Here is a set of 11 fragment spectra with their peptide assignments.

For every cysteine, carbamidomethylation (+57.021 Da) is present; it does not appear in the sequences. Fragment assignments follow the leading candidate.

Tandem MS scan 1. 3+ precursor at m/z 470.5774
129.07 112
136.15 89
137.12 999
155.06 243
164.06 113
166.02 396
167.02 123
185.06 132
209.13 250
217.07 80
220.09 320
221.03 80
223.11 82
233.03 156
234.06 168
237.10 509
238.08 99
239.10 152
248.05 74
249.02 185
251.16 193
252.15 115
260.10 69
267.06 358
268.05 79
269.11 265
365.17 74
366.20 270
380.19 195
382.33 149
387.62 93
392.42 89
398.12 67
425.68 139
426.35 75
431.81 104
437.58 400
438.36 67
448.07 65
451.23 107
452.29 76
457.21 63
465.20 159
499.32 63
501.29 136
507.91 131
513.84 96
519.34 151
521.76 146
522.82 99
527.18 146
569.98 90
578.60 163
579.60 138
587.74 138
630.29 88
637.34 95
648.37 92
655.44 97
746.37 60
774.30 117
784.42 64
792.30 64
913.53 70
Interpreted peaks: 137.12 is y1-18, 155.06 is y1, 209.13 is a2, 237.10 is b2, 251.16 is y2-18, 260.10 is y4^2, 269.11 is y2, 365.17 is y3-17, 366.20 is b3, 382.33 is y3, 437.58 is y10^3, 457.21 is y7^2, 501.29 is y4-18, 519.34 is y4, 648.37 is y5, 784.42 is y6, 913.53 is y7
Leading candidate: VHEMEK[Label:13C(6)15N(2)]EHLNK[Label:13C(6)15N(2)] 99%
Mods: a heavy SILAC label on K6 and a heavy SILAC label on K11
From protein: Kinesin-1 heavy chain (KIF5B, P33176)

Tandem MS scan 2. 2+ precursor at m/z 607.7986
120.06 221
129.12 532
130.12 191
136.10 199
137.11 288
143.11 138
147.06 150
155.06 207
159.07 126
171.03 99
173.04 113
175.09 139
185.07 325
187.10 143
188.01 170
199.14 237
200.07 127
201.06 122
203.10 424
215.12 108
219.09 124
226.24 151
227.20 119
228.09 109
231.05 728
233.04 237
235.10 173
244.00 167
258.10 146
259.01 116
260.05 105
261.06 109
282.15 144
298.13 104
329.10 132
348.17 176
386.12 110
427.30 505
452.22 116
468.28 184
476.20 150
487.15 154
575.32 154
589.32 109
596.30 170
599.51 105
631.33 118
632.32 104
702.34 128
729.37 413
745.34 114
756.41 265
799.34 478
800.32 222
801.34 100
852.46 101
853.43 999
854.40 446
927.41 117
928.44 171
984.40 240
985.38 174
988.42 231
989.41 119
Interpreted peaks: 185.07 is y1, 203.10 is a2, 231.05 is b2, 427.30 is y7^2, 468.28 is y4, 596.30 is y5, 756.41 is y6, 853.43 is y7, 854.40 is y7+i, 984.40 is y8, 985.38 is y8+i
Leading candidate: TEMPCQALVR[Label:13C(6)15N(4)] 99%
Mods: a heavy SILAC label on R10
From protein: Cytoskeleton-associated protein 5 (CKAP5, Q14008)

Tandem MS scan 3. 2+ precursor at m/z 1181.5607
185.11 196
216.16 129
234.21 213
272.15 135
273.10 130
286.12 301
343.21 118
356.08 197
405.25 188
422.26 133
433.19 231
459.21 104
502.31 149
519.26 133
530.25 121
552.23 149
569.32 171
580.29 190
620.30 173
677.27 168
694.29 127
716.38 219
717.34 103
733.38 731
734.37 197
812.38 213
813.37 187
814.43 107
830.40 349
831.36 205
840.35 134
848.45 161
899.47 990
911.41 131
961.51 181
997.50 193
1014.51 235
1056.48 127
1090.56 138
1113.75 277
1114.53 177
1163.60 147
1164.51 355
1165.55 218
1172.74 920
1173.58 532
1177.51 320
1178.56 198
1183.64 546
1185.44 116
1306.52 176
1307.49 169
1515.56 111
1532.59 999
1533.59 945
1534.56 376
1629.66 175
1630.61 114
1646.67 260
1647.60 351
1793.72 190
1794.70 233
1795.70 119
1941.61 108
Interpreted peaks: 185.11 is y1, 216.16 is b2-18, 234.21 is b2, 356.08 is y3, 405.25 is b4-17, 422.26 is b4, 502.31 is y4-17, 519.26 is y4, 552.23 is b5-17, 569.32 is b5, 580.29 is y10-18^2, 620.30 is y5, 716.38 is b6, 717.34 is b6+i, 733.38 is y6, 734.37 is y6+i, 812.38 is b7-18, 830.40 is b7, 831.36 is b7+i, 848.45 is y7, 899.47 is a8, 961.51 is y8, 1056.48 is b9, 1090.56 is y9, 1113.75 is y19^2, 1172.74 is prec-18^2, 1177.51 is y10, 1178.56 is y10+i, 1185.44 is b10, 1306.52 is y11, 1307.49 is y11+i, 1532.59 is y13, 1533.59 is y13+i, 1629.66 is b14, 1630.61 is b14+i, 1646.67 is y14, 1793.72 is y15, 1794.70 is y15+i
Leading candidate: K[Label:13C(6)15N(2)]PGMFFNPEESELDLTYGNR[Label:13C(6)15N(4)] 99%
Mods: a heavy SILAC label on K1 and a heavy SILAC label on R20
From protein: Glucose-6-phosphate 1-dehydrogenase (G6PD, P11413)

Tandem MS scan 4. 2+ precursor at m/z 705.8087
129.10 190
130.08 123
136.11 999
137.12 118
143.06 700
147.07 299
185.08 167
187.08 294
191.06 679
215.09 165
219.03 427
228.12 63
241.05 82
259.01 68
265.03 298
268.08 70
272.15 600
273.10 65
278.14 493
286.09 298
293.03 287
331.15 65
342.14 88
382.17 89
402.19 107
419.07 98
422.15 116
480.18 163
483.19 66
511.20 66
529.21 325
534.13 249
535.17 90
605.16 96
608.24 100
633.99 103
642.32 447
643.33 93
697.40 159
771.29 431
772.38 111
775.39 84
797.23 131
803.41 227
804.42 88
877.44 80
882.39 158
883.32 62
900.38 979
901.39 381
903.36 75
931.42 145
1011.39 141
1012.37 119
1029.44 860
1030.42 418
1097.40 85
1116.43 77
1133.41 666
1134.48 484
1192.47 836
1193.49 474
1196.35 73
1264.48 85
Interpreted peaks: 136.11 is imm(Y), 185.08 is y1, 191.06 is a2, 219.03 is b2, 268.08 is y2-18, 286.09 is y2, 382.17 is b3, 483.19 is a4, 529.21 is y4, 642.32 is y5, 643.33 is y5+i, 771.29 is y6, 772.38 is y6+i, 882.39 is b7 or y7-18, 900.38 is y7, 901.39 is y7+i, 1011.39 is y8-18, 1029.44 is y8, 1030.42 is y8+i, 1097.40 is a9, 1192.47 is y9, 1193.49 is y9+i
Leading candidate: SMYEEEINETR[Label:13C(6)15N(4)] 99%
Mods: a heavy SILAC label on R11
From protein: Lamin-B1 (LMNB1, P20700)

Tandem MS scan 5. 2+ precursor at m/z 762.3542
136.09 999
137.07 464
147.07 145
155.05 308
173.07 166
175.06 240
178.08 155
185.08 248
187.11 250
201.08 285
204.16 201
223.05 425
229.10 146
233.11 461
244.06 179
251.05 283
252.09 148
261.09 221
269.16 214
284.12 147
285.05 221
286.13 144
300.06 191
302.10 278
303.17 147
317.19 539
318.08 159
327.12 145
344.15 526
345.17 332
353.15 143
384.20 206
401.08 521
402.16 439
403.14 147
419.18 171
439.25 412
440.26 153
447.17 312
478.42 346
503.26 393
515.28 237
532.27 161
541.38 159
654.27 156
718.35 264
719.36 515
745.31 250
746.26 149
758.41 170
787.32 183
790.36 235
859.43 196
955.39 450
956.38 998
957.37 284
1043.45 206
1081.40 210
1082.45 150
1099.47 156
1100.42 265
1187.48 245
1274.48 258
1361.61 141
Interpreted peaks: 155.05 is y1, 223.05 is a2, 233.11 is b2-18, 251.05 is b2, 284.12 is y2-18, 302.10 is y2, 439.25 is y3, 440.26 is y3+i, 478.42 is y8^2, 787.32 is y6, 955.39 is y8, 1099.47 is y10
Leading candidate: YSSSGSPANSFHFK[Label:13C(6)15N(2)] 99%
Mods: a heavy SILAC label on K14
From protein: Eukaryotic elongation factor 2 kinase (EEF2K, O00418)

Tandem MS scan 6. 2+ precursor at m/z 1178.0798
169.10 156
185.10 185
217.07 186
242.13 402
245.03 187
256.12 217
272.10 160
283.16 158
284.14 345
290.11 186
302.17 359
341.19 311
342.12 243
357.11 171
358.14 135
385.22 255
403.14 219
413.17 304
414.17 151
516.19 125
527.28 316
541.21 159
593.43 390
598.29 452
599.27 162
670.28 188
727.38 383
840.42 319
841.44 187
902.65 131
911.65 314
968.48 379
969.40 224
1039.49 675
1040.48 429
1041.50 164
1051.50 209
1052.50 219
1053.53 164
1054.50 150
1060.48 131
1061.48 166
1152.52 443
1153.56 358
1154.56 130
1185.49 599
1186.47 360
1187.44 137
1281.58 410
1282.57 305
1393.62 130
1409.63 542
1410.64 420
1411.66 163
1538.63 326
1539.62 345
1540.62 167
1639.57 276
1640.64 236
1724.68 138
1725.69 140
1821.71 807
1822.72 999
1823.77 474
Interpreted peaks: 185.10 is y1, 217.07 is a2, 242.13 is y2, 245.03 is b2, 284.14 is b3-18, 302.17 is b3, 341.19 is y3, 516.19 is b5-18, 527.28 is y4, 598.29 is y5, 599.27 is y5+i, 727.38 is y6, 840.42 is y7, 841.44 is y7+i, 902.65 is y15-18^2, 911.65 is y15^2, 968.48 is y8, 969.40 is y8+i, 1039.49 is y9, 1040.48 is y9+i, 1152.52 is y10, 1153.56 is y10+i, 1185.49 is b10-18, 1186.47 is b10-18+i, 1281.58 is y11, 1282.57 is y11+i, 1409.63 is y12, 1410.64 is y12+i, 1538.63 is y13, 1539.62 is y13+i, 1724.68 is y14, 1725.69 is y14+i, 1821.71 is y15, 1822.72 is y15+i
Leading candidate: LMGMTPWEQELAQLEAWVGR[Label:13C(6)15N(4)] 98%
Mods: a heavy SILAC label on R20
From protein: Rho guanine nucleotide exchange factor 1 (ARHGEF1, Q92888)

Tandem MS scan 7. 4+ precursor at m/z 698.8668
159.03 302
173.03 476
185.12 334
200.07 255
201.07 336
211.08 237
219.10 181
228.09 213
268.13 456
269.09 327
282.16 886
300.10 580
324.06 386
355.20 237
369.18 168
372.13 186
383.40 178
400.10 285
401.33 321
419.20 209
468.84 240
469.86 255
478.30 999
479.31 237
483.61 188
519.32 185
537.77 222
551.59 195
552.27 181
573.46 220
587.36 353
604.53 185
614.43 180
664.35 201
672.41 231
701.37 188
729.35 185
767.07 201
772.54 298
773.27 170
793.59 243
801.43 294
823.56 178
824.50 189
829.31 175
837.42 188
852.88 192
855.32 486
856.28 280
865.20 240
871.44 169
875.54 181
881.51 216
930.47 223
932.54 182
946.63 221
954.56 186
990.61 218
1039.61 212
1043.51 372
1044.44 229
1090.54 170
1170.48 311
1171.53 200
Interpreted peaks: 159.03 is imm(W), 268.13 is y2, 401.33 is y7^2, 478.30 is y4, 479.31 is y4+i, 587.36 is b11^2, 664.35 is y6, 672.41 is b13^2, 772.54 is b21^3, 801.43 is y7, 837.42 is b7, 875.54 is b16^2, 930.47 is y8, 1043.51 is y9, 1044.44 is y9+i
Leading candidate: K[Label:13C(6)15N(2)]TVAYHEAGHAVAGWYLEHADPLLK[Label:13C(6)15N(2)] 99%
Mods: a heavy SILAC label on K1 and a heavy SILAC label on K25
From protein: Mitochondrial inner membrane m-AAA protease component AFG3L2 (AFG3L2, Q9Y4W6)

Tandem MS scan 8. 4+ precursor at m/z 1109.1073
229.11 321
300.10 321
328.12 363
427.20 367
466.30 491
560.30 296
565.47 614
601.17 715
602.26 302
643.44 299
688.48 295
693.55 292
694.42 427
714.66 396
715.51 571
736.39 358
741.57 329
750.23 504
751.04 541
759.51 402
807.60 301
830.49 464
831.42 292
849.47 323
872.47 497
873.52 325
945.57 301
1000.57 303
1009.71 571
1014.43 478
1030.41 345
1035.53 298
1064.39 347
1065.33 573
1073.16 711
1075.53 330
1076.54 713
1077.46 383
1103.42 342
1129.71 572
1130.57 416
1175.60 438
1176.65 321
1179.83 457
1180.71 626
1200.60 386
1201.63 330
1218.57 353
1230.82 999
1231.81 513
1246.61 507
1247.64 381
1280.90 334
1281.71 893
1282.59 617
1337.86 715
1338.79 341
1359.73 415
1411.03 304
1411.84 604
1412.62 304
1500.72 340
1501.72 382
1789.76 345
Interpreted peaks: 466.30 is y4, 560.30 is b5, 565.47 is b10^2, 688.48 is b6, 759.51 is b7, 830.49 is y7, 831.42 is y7+i, 872.47 is b8, 873.52 is b8+i, 945.57 is y8, 1000.57 is b9, 1076.54 is y9, 1077.46 is y9+i, 1129.71 is y20^2 or b10, 1175.60 is y10, 1176.65 is y10+i, 1200.60 is b11, 1201.63 is b11+i, 1230.82 is y22^2, 1246.61 is y11, 1247.64 is y11+i, 1337.86 is y24^2, 1359.73 is y12, 1411.03 is y25^2, 1789.76 is y16
Leading candidate: K[Label:13C(6)15N(2)]PQVVQALQEAIDAIFLTTTLQNISEDVLAVMDNK[Label:13C(6)15N(2)]NPTIK[Label:13C(6)15N(2)] 98%
Mods: a heavy SILAC label on K1, a heavy SILAC label on K35 and a heavy SILAC label on K40
From protein: Cytoskeleton-associated protein 5 (CKAP5, Q14008)

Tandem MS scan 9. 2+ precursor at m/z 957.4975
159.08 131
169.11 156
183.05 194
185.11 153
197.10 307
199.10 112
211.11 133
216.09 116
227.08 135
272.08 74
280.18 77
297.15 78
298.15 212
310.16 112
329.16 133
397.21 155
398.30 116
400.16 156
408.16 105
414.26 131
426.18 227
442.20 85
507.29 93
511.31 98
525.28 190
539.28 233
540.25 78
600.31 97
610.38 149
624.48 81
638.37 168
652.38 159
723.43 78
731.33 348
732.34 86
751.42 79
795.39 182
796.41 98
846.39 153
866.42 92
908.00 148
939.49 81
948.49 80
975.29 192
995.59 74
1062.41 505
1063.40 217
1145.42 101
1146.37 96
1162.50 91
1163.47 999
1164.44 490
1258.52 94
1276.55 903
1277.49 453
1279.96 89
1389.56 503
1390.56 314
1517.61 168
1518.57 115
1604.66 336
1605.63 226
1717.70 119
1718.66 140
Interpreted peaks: 169.11 is a2, 185.11 is y1, 197.10 is b2, 310.16 is b3, 397.21 is b4, 400.16 is y3, 507.29 is b5-18, 525.28 is b5, 600.31 is y5, 610.38 is a6, 638.37 is b6, 723.43 is a7, 731.33 is y6, 732.34 is y6+i, 751.42 is b7, 846.39 is y7, 908.00 is y16^2, 939.49 is b9, 948.49 is prec-18^2, 975.29 is y8, 1062.41 is y9, 1063.40 is y9+i, 1145.42 is y10-18, 1163.47 is y10, 1164.44 is y10+i, 1258.52 is y11-18, 1276.55 is y11, 1277.49 is y11+i, 1389.56 is y12, 1390.56 is y12+i, 1517.61 is y13, 1518.57 is y13+i, 1604.66 is y14, 1605.63 is y14+i, 1717.70 is y15, 1718.66 is y15+i
Leading candidate: VPLSQLLTSEDMTVSQR[Label:13C(6)15N(4)] 99%
Mods: a heavy SILAC label on R17
From protein: Extended synaptotagmin-2 (ESYT2, A0FGR8)

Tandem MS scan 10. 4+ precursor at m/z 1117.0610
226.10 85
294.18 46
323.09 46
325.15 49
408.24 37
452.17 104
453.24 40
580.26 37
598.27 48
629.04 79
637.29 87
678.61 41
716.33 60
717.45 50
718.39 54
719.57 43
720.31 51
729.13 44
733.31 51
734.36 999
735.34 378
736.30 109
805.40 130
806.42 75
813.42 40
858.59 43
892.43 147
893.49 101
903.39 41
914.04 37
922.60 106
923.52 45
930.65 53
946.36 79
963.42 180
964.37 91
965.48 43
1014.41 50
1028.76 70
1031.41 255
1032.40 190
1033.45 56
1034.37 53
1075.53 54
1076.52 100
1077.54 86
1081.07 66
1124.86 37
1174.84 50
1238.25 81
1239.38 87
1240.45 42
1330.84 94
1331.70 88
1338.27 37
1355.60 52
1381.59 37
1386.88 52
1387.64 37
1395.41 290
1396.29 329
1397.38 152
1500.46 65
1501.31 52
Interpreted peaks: 323.09 is b3-17, 452.17 is b8^2, 637.29 is y5, 716.33 is y6-18, 718.39 is b6, 734.36 is y6, 735.34 is y6+i, 805.40 is y7, 806.42 is y7+i, 858.59 is b15^2, 892.43 is y8, 893.49 is y8+i, 903.39 is b8, 922.60 is b16^2, 946.36 is y9-17, 963.42 is y9, 964.37 is y9+i, 1014.41 is b9-17, 1031.41 is b9, 1032.40 is b9+i, 1076.52 is y10, 1077.54 is y10+i, 1238.25 is b22^2, 1330.84 is b24^2, 1355.60 is b12, 1395.41 is b25^2
Leading candidate: NPQQHLNAQPQVTMQQPAVHVQGQEPLTASMLASAPPQEQK[Label:13C(6)15N(2)] 99%
Mods: a heavy SILAC label on K41
From protein: Polyadenylate-binding protein 1 (PABPC1, P11940)

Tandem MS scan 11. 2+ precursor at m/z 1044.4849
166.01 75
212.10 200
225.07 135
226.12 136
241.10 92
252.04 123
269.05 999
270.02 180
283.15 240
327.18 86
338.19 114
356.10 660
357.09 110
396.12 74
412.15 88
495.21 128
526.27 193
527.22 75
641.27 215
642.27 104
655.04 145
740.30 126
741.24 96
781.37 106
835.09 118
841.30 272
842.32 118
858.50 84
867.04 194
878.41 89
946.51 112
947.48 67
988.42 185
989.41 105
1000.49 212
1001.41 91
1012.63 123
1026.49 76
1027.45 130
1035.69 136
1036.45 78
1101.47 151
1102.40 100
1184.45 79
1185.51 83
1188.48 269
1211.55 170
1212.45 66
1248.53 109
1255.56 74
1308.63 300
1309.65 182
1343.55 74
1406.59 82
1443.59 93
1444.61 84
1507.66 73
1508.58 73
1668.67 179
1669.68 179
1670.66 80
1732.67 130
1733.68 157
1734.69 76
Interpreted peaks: 212.10 is y2, 241.10 is a2, 252.04 is b2-17, 269.05 is b2, 283.15 is y3, 338.19 is b3-18, 356.10 is b3, 357.09 is b3+i, 412.15 is y4, 495.21 is y9^2, 526.27 is y5, 527.22 is y5+i, 641.27 is y6, 642.27 is y6+i, 740.30 is y7, 841.30 is y8, 842.32 is y8+i, 867.04 is y16^2, 988.42 is y9, 989.41 is y9+i, 1035.69 is prec-18^2, 1101.47 is y10, 1102.40 is y10+i, 1248.53 is y11, 1406.59 is y13, 1507.66 is y14, 1508.58 is y14+i, 1732.67 is y16, 1733.68 is y16+i
Leading candidate: MHSPQTSAM[Oxidation]LFTVDNEAGK[Label:13C(6)15N(2)] 99%
Mods: oxidation on M9 and a heavy SILAC label on K19
From protein: Alanine--tRNA ligase, cytoplasmic (AARS1, P49588)

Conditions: The analysed material came from Homo sapiens. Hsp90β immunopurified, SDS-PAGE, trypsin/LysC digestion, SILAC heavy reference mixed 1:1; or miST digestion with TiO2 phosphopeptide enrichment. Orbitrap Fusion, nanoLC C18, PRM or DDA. Mass spectrometer: Orbitrap Fusion. Fragments were measured at unit resolution, so match them within 0.5 m/z.